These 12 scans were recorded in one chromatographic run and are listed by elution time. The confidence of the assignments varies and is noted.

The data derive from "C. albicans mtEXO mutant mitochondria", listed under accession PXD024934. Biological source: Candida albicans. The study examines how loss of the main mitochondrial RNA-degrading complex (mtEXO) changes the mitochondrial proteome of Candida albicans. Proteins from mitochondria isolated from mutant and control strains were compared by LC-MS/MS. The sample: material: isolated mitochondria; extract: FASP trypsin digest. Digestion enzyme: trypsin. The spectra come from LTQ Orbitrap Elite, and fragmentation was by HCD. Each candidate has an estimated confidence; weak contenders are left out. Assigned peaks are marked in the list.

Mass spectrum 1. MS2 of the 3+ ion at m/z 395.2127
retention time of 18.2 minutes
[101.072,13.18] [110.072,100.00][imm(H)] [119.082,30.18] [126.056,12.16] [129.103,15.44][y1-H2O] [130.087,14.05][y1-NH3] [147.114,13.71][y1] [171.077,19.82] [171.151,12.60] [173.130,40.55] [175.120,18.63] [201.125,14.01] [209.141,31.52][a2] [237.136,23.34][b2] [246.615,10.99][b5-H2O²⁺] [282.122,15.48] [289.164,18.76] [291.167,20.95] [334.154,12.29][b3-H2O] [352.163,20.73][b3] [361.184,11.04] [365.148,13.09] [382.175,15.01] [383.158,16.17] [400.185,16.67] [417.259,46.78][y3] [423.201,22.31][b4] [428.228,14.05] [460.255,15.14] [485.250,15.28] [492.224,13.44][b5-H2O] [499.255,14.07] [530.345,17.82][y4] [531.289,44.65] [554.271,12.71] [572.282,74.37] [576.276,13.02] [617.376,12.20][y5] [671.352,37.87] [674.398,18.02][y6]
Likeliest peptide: HVDASGSINRK (very high, 99%)
Measured neutral mass: 1182.616 Da

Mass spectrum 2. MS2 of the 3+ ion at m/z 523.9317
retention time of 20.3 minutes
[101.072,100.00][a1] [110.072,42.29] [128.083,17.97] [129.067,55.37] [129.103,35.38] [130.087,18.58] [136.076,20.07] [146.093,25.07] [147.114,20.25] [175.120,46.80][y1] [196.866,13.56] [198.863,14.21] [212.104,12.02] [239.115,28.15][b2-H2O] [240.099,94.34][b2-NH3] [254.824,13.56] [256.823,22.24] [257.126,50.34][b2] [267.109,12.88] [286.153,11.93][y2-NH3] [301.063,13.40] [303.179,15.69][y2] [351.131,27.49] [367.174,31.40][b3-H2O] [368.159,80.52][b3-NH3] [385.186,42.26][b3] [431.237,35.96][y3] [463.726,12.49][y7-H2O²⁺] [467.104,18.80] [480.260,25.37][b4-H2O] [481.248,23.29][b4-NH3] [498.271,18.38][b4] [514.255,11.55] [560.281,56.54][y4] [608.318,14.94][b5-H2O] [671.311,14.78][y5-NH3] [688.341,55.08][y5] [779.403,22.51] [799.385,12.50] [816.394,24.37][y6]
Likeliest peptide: QQQLQQQQEQQR (very high, 99%)
Measured neutral mass: 1568.773 Da

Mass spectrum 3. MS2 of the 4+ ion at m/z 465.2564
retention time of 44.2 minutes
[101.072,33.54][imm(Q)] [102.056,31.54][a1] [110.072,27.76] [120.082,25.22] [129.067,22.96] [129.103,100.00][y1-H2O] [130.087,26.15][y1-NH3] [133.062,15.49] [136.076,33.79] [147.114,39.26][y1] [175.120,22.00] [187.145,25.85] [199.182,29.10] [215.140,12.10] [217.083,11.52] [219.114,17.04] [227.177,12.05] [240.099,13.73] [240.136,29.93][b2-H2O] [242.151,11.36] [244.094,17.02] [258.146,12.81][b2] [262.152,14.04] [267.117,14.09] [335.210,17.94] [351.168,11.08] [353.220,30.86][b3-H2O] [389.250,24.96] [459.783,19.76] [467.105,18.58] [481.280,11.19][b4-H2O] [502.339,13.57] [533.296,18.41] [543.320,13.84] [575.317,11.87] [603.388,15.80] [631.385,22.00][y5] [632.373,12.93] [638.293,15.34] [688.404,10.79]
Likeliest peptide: EKLQQQEETINKLEK (low, 60%); else other (low, 40%)
Measured neutral mass: 1856.996 Da

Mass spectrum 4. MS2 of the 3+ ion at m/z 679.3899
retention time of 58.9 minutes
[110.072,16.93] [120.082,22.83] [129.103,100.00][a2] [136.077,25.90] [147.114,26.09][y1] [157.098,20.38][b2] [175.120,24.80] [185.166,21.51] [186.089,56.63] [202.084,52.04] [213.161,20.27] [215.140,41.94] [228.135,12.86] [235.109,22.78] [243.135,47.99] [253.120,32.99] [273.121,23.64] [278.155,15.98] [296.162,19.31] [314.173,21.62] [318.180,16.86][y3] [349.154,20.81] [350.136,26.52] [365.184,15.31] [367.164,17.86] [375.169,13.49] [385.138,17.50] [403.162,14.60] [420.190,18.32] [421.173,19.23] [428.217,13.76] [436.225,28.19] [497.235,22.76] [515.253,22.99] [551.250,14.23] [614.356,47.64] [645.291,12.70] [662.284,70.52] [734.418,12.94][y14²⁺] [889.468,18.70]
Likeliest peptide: GVGQVKPGDKVEAQLLVNGK (low, 60%); else other (low, 40%)
Measured neutral mass: 2035.148 Da

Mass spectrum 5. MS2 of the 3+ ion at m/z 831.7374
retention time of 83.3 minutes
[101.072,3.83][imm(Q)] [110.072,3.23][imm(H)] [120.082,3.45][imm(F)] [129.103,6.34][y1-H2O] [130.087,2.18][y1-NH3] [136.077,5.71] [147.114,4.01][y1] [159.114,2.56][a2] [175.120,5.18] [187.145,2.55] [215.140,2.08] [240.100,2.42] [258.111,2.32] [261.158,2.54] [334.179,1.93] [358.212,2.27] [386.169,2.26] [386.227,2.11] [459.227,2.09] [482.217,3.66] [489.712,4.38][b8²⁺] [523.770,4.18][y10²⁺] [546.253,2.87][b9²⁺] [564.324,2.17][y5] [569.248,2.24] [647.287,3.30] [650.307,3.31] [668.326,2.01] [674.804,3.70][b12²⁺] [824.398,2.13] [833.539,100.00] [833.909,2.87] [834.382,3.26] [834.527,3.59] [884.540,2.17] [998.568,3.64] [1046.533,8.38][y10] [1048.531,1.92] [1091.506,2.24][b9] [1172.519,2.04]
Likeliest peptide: SVEMHHEQLAEGVPGDNVGFNVK (high, 90%)
Measured neutral mass: 2492.190 Da

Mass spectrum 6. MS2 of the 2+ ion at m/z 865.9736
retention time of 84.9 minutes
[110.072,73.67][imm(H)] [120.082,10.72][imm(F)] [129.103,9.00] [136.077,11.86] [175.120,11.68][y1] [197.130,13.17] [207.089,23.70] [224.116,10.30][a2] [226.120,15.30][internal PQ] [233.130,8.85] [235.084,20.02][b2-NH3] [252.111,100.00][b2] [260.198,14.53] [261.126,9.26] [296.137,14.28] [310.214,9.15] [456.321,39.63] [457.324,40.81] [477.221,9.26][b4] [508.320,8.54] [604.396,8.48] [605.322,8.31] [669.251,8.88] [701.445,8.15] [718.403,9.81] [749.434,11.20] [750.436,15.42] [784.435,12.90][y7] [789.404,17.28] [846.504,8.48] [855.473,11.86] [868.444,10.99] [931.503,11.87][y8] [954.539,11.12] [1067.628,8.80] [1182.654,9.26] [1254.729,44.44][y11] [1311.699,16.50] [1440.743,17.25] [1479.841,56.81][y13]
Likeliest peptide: HNPQPIIFPLSNPTR (high, 90%)
Measured neutral mass: 1729.933 Da

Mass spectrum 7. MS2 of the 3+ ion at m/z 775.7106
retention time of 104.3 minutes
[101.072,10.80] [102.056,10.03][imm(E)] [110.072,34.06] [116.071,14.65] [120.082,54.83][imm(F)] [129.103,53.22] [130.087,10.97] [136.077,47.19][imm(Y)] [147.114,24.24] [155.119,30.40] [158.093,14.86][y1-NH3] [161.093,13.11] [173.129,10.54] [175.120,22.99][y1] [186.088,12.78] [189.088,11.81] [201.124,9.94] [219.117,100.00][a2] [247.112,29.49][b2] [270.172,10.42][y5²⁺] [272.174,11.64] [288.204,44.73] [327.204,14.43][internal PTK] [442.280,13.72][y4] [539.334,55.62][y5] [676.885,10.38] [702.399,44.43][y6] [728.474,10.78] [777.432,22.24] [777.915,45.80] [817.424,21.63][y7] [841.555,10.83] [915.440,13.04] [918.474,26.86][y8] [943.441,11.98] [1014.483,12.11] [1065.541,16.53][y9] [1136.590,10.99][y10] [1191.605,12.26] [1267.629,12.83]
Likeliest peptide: M[+15.9949]VPTKPMC[+57.0215]VEAFTDYPPLGR (high, 85%); else other (very low, 15%)
Measured neutral mass: 2324.110 Da

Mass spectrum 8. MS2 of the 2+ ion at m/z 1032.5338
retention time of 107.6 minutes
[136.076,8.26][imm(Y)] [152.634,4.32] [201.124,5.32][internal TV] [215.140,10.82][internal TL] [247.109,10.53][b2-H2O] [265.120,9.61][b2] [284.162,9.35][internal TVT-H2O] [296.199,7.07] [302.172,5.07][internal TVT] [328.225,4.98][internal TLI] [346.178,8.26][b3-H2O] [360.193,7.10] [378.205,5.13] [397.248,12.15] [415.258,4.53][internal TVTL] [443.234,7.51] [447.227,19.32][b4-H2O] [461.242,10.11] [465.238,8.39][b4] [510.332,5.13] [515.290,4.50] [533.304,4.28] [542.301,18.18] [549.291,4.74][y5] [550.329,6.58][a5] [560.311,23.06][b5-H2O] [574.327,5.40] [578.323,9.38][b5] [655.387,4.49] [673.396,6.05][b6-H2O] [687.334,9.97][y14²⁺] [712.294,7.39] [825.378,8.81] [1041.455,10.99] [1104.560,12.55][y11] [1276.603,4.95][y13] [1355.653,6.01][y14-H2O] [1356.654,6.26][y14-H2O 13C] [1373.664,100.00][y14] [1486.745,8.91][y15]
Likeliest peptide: YTVTLIPGDGAGQEITDSVK (high, 90%)
Measured neutral mass: 2063.053 Da

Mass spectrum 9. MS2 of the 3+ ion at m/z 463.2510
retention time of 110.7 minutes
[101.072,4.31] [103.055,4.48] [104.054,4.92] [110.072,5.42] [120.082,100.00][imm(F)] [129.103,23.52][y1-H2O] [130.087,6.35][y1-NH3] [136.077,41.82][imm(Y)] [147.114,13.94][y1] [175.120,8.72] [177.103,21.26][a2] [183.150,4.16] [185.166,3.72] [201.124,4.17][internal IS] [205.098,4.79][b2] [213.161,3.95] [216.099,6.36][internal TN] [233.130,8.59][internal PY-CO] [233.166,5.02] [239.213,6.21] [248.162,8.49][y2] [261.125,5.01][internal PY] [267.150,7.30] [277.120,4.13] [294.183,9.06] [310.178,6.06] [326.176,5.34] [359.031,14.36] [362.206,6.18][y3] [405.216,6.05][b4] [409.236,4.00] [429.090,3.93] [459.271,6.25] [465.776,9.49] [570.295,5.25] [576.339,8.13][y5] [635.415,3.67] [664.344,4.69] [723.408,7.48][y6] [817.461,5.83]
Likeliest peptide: GFISPYFITNTK (very high, 99%)
Measured neutral mass: 1386.731 Da

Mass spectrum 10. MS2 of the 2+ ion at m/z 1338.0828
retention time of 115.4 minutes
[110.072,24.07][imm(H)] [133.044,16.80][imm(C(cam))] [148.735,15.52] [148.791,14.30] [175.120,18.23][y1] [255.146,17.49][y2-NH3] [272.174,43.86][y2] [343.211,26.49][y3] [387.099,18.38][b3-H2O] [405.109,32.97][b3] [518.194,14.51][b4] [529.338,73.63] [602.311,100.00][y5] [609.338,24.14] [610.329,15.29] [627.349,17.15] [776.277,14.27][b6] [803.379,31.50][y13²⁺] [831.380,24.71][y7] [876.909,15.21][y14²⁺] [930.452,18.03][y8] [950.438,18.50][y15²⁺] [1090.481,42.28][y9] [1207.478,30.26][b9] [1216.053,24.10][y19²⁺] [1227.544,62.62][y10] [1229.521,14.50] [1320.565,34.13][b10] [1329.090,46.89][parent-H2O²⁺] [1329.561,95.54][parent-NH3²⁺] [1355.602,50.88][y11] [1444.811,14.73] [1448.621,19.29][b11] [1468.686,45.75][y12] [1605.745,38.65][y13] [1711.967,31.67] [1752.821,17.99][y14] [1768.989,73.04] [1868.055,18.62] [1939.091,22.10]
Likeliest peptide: EDC[+57.0215]IEEFFHLQHC[+57.0215]VNDC[+57.0215]VAPR (very high, 99%)
Measured neutral mass: 2674.151 Da

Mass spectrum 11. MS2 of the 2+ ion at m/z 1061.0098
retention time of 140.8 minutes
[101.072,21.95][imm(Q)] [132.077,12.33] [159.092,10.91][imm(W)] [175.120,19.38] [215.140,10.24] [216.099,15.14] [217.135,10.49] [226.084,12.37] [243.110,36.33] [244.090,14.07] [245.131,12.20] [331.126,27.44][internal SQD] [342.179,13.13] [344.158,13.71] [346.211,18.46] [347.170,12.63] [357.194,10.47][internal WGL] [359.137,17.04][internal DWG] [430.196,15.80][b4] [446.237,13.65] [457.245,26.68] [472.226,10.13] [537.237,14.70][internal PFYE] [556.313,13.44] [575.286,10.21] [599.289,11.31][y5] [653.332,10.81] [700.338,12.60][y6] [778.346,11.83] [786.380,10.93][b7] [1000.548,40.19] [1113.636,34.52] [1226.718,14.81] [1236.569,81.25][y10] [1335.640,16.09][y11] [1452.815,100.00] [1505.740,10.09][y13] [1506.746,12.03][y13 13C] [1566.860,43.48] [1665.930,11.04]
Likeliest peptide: VSQDWGLVPFYETSAMYK (high, 90%)
Measured neutral mass: 2120.005 Da
Probable co-eluting peptide: LTNQVNPEILGGLVVEVGDR, charge 2, m/z 1061.58; its peaks: 175.120 y1, 215.140 b2, 347.170 y3, 446.237 y4, 457.245 b4, 556.313 b5, 575.286 y5, 1000.548 y10, 1113.636 y11, 1226.718 y12, 1452.815 y14, 1566.860 y15, 1665.930 y16

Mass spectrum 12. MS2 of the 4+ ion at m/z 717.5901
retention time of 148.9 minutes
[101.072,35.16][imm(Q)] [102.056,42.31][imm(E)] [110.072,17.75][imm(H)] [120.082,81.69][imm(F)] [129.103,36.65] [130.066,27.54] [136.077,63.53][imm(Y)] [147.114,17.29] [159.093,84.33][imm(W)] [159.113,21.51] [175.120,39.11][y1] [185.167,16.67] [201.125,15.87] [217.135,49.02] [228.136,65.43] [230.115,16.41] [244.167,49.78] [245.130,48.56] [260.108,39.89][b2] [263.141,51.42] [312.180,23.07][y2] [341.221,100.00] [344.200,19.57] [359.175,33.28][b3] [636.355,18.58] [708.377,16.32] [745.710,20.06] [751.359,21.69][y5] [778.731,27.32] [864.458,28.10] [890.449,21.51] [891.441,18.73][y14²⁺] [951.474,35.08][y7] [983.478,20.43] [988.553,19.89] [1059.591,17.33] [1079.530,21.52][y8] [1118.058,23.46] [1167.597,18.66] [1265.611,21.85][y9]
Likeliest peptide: VC[+57.0215]VLNNEEQGMVTQWQSLFYEHR (high, 90%)
Measured neutral mass: 2866.331 Da